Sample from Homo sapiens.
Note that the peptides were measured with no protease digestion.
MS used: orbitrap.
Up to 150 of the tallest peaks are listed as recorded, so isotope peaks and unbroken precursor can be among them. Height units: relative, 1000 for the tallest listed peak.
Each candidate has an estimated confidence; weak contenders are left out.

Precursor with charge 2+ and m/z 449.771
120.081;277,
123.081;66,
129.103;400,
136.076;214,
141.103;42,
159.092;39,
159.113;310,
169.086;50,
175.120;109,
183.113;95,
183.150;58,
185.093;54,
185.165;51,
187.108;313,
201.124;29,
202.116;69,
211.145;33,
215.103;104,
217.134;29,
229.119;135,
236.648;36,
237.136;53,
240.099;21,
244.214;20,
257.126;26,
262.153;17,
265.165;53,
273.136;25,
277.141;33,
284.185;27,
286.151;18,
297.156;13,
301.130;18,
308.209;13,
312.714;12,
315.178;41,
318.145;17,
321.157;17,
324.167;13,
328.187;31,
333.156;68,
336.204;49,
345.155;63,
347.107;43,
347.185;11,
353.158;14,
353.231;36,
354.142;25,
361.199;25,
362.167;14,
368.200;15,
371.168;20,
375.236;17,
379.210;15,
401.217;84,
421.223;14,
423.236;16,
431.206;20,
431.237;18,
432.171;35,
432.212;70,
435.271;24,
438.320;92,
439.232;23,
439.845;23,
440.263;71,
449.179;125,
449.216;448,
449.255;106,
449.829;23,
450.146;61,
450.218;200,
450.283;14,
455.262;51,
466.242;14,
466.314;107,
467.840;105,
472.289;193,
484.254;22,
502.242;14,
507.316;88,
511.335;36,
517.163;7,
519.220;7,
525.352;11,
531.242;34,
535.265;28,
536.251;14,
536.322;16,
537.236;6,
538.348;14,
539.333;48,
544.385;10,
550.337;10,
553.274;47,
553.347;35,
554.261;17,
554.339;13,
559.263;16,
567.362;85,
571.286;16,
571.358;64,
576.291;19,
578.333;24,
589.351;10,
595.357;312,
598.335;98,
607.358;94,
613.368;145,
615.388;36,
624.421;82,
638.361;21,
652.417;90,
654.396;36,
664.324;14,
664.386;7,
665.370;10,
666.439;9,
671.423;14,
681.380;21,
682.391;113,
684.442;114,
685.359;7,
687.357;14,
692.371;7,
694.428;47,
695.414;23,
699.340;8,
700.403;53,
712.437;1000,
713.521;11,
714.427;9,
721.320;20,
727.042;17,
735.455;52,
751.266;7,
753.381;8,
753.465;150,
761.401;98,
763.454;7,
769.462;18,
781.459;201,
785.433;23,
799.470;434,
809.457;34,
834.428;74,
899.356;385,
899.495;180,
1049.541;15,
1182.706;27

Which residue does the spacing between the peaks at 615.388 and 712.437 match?
The spacing comes out at 97.049. That corresponds to proline (P), residue mass 97.053.

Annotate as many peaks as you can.
a2+ at 159.113, b2+ at 187.108, y2-H2O+ at 229.119, internal-PRV at 353.231, b4-NH3+ at 423.236, b4+ at 440.263, internal-PRVL at 466.314, a5+ at 511.335, b5+ at 539.333, internal-PRVLE at 595.357, y5+ at 615.388, a6+ at 624.421, b6+ at 652.417, y6-H2O+ at 694.428, y6-NH3+ at 695.414, y6+ at 712.437, a7+ at 753.465, b7-H2O+ at 763.454, b7+ at 781.459, y7+ at 799.470

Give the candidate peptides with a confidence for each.
VSPRVLEV (near certain, 99%)